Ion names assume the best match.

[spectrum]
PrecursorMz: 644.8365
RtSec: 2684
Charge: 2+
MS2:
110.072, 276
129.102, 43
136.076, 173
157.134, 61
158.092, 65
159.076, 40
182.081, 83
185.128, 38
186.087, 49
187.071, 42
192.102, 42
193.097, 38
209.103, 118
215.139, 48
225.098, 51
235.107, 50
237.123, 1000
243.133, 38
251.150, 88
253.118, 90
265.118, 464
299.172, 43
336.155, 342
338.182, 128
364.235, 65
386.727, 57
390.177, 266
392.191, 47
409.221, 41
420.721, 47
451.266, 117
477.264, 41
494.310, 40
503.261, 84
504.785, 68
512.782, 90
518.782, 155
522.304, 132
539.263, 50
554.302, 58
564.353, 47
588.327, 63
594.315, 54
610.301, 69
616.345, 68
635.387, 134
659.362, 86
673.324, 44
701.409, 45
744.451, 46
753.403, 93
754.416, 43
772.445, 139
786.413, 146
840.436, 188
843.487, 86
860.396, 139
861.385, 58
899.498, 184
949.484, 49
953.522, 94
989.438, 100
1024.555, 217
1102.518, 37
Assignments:
- y1 +Y, 182.081
- y2 +A, 253.118
- y3 +H, 390.177
- y4 +I, 503.261
- y5 +L, 616.345
- y6 +H, 753.403
- y7 +S, 840.436
- y7++, 420.721
- y8 +L, 953.522
- y8++, 477.264
- y9 +A, 1024.555
- y9++, 512.782
- y10++ +Y, 594.315
- b2 +TY, 265.118
- b3 +A, 336.155
- b6 +LSH, 673.324
- b7 +L, 786.413
- b8 +I, 899.498
- b9++ +H, 518.782
- b10++ +A, 554.302
- y2-H2O, 235.107
- a2, 237.123
- internal AL-CO, 157.134
- internal AL, 185.128
- internal HA, 209.103
- internal SH, 225.098
- internal HL, 251.150
- internal LSH, 338.182
- internal HLI, 364.235
- internal ALSH, 409.221
- internal LSHL, 451.266
- imm(H), 110.072
- imm(Y), 136.076
Shortlist: {"TYALSHLIHAY": "very high, 99%"}
Modified residues: none
Chemical formula: C61H89N15O16
Monoisotopic mass: 1287.6612 Da
Mass error: -2.1 ppm
Matched intensity: 72%
Bond coverage: 10 of 10
Species: Homo sapiens
Order not shown by the fragments: none

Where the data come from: Material from Homo sapiens was analysed. For these spectra the fragmentation method was HCD.